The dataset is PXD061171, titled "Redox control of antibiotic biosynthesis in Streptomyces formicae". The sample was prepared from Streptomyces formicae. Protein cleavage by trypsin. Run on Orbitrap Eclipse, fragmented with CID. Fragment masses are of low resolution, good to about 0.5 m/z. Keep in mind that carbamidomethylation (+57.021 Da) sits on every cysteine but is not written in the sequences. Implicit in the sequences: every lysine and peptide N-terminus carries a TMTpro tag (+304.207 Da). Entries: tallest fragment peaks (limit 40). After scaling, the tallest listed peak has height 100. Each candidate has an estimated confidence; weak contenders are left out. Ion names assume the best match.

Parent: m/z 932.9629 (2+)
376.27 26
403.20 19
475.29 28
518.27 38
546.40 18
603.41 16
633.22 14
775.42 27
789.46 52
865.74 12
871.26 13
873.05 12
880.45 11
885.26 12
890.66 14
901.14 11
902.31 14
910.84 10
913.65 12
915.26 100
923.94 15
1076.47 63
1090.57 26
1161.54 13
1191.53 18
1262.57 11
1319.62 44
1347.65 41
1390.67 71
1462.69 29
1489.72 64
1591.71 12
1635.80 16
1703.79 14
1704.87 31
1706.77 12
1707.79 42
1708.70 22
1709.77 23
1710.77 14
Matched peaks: 403.20 -> y3; 518.27 -> y4; 633.22 -> y5; 775.42 -> y7; 1076.47 -> y10; 1191.53 -> y11; 1262.57 -> y12; 1319.62 -> y13; 1390.67 -> y14; 1489.72 -> y15; 376.27 -> b1; 475.29 -> b2; 546.40 -> b3; 603.41 -> b4; 789.46 -> b6; 890.66 -> b7; 1090.57 -> b9; 1161.54 -> b10; 1347.65 -> b12; 1462.69 -> b13; 1591.71 -> b14; 923.94 -> p-H2O++
Sequence: AVAGADTAEAADDEVR
P(correct): 99%
Mods: only the fixed ones
Precursor error: -1.2 ppm
Explained intensity: 63%
Protein match: DNA gyrase subunit B (gyrB, A0A291QCA5)
Protein positions: 243-258
Taxon: Streptomyces formicae
Order taken from the database: A8-E9, V15-R16